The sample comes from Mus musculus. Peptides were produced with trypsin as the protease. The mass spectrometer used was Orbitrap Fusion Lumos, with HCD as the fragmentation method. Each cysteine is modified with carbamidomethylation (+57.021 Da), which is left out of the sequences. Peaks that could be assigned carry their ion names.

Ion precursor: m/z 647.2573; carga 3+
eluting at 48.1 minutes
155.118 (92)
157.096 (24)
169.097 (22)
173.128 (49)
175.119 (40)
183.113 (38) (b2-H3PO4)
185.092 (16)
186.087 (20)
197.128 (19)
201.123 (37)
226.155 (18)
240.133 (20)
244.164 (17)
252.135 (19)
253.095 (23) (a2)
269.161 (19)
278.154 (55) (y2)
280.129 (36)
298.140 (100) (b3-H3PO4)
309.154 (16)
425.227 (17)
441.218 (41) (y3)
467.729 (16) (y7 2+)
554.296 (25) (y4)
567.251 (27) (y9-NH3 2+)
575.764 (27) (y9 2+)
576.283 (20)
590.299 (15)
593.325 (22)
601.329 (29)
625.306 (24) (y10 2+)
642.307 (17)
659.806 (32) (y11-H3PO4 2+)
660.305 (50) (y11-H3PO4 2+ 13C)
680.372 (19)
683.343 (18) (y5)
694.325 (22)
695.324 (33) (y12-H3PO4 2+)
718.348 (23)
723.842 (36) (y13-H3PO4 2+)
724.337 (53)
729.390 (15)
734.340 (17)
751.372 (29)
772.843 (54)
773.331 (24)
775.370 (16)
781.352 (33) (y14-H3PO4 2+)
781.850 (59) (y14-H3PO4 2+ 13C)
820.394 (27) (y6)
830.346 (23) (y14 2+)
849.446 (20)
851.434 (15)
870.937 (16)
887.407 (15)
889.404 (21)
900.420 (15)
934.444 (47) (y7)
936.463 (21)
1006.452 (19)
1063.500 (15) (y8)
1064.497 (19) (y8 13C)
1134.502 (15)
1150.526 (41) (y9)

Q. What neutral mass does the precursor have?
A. 1938.750 Da, calculated as (m/z − 1.00728) × 3.

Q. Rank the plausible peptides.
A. S(+79.97)LDGAS(+79.97)VSENHEIYMK
Assignment confidence: very strong, 99%

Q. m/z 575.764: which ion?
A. The peak at m/z 575.764 is assigned to y9 2+, which represents the last 9 residues (SENHEIYMK), charge 2+.

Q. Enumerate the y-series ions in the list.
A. y2, y3, y4, y5, y6, y7, y8, y9, y10 and y14.

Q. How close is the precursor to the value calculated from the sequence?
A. By calculation the m/z is 647.2563, which means an error of +1.5 ppm.

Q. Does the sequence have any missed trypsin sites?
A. None present.